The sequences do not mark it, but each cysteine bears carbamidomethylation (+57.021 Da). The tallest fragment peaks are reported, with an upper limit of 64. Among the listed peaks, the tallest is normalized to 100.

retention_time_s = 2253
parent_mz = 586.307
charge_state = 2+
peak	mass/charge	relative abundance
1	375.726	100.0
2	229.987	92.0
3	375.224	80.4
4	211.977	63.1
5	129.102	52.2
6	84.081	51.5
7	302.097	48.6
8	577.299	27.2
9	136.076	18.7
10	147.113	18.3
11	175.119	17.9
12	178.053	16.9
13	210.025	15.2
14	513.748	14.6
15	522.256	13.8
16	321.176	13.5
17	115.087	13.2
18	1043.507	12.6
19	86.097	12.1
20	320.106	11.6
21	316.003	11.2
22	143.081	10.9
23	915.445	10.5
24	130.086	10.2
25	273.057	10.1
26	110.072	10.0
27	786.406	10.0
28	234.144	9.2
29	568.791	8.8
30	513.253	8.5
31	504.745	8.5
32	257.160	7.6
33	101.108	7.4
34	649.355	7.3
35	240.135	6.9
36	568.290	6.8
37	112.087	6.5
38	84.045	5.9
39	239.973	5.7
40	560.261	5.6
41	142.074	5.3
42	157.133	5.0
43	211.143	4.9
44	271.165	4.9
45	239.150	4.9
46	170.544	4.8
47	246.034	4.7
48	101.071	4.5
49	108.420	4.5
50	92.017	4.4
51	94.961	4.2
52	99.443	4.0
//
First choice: KQEHEAKSSK
Probability: 0.99
Modifications: none
Elemental formula: C48H82N16O18
Calculated mass: 1170.5993 Da
Share of listed intensity explained: 34%
Backbone bonds with an ion: 7 of 9
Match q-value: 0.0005
Precursor neutral mass: 1170.599 Da
Stretches of unproven order: E5-K7
Labelled peaks: E-H2O immonium at 84.045, K-NH3 immonium at 84.081, Q immonium at 101.071, a1 at 101.108, H immonium at 110.072, y1-H2O at 129.102, y1-NH3 at 130.086, y1 at 147.113, y2 at 234.144, b2-H2O at 239.150, b2-NH3 at 240.135, b2 at 257.160, y3 at 321.176, b9-NH3²⁺ at 504.745, b9²⁺ at 513.253, y9-NH3²⁺ at 513.748, y9²⁺ at 522.256, p-H2O²⁺ at 577.299, y6 at 649.355, y7 at 786.406, y8 at 915.445, y9 at 1043.507

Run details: Cleaved with trypsin. Acquisition was done on Q Exactive.